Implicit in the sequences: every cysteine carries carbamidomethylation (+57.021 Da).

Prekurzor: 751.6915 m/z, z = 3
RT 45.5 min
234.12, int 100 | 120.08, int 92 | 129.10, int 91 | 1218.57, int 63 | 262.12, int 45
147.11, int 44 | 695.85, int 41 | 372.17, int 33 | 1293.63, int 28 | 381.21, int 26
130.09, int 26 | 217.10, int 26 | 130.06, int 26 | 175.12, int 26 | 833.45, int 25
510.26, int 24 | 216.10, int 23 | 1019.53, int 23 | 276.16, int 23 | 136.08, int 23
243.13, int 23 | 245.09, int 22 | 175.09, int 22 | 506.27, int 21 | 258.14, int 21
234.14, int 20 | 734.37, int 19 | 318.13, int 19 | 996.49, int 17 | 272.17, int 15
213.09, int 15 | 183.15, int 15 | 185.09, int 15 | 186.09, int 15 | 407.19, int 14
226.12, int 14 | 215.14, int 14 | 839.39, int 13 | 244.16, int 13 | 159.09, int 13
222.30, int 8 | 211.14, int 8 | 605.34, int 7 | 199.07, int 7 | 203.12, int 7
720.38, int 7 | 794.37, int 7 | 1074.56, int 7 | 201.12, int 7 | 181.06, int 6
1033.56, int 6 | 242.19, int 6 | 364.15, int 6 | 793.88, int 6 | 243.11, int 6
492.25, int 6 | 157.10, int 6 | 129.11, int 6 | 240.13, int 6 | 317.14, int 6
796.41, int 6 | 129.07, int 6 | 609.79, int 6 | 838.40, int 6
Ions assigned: imm(F) at 120.08, y1-H2O at 129.10, y1-NH3 at 130.09, y1 at 147.11, a2 at 234.12, b2-NH3 at 245.09, y2-H2O at 258.14, b2 at 262.12, y2 at 276.16, int(SQT) at 317.14, int(TSE) at 318.13, y3 at 407.19, y10^2+ at 609.79, y17^2+ at 996.49, y10 at 1218.57
Candidate sequences:
1. NFSQTSELKPQQEESIMEK (probable, 90%)
Modifications: none
Bond coverage: 5 of 18
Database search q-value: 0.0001
Protein match: Nesprin-2 (Syne2, Q6ZWQ0)
Position in protein: 1084-1102
Protein's organism: Mus musculus

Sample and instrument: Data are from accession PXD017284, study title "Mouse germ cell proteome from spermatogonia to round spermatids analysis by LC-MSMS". The sample analysed here came from Mus musculus. Recorded for this sample: material: male germ cells; fraction: fraction 1. Proteolytic enzyme: trypsin. Recorded with HCD fragmentation (instrument: Q Exactive HF).